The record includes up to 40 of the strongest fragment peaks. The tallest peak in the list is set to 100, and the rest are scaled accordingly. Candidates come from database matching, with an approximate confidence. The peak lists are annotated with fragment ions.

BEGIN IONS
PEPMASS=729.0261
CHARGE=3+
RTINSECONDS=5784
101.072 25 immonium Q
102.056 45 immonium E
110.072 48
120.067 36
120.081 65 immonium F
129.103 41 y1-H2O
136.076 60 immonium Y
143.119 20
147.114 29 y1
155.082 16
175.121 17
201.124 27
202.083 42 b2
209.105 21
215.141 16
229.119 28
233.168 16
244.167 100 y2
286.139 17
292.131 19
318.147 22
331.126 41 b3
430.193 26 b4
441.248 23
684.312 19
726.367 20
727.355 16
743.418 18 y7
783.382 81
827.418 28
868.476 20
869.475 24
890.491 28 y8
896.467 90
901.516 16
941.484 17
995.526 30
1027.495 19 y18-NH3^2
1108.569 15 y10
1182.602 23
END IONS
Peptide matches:
  NSEVYQEVQAM[Oxidation]FDTLGIPK | 0.90
Modifications: oxidation on M11
Bonds covered: 8 of 18

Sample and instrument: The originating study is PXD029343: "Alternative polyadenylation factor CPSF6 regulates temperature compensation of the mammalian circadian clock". The biological material was derived from Homo sapiens. Conditions of this sample: strain: U-2 OS; material: cells. Enzyme used for proteolysis: trypsin. The spectra come from Q Exactive HF, and fragmentation was by HCD.